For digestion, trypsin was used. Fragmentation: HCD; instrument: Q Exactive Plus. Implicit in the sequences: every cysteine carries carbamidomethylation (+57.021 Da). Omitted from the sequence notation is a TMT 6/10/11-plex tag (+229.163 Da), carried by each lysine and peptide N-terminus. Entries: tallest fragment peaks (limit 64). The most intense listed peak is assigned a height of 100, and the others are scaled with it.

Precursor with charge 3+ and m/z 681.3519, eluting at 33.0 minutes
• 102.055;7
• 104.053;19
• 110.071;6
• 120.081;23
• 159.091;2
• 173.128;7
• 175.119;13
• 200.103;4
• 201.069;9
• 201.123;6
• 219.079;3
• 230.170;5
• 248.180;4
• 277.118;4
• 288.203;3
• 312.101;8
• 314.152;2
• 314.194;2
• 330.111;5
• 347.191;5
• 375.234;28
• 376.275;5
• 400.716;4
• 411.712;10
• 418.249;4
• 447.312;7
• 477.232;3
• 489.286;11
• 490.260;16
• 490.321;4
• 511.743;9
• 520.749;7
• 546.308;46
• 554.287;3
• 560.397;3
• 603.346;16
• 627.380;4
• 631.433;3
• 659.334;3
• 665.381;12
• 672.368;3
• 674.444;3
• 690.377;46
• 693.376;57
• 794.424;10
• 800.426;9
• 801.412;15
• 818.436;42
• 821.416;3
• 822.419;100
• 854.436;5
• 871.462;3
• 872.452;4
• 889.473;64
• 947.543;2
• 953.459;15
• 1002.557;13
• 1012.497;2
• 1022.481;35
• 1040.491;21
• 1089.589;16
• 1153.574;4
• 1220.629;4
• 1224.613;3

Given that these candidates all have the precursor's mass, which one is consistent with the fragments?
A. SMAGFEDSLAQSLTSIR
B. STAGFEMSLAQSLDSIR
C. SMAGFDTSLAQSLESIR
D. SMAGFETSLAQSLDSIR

Choose B, STAGFEMSLAQSLDSIR.

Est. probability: 0.99
Peaks accounted for: 175.12 [y1] | 288.20 [y2] | 375.23 [y3] | 490.26 [y4] | 603.35 [y5] | 690.38 [y6] | 818.44 [y7] | 889.47 [y8] | 1002.56 [y9] | 1089.59 [y10] | 1220.63 [y11] | 418.25 [b2] | 489.29 [b3] | 546.31 [b4] | 693.38 [b5] | 822.42 [b6] | 953.46 [b7] | 1040.49 [b8] | 1153.57 [b9] | 1224.61 [b10] | 672.37 [y6-18] | 800.43 [y7-18] | 801.41 [y7-17] | 400.72 [y7-18^2+] | 871.46 [y8-18] | 872.45 [y8-17] | 1022.48 [b8-18] | 665.38 [a5] | 794.42 [a6] | 1012.50 [a8] | 173.13 [SL-28 internal] | 200.10 [AQ internal] | 201.07 [MS-18 internal] | 201.12 [SL internal] | 219.08 [MS internal] | 277.12 [FE internal] | 102.06 [immonium E] | 104.05 [immonium M] | 120.08 [immonium F] | 230.17 [intact tag]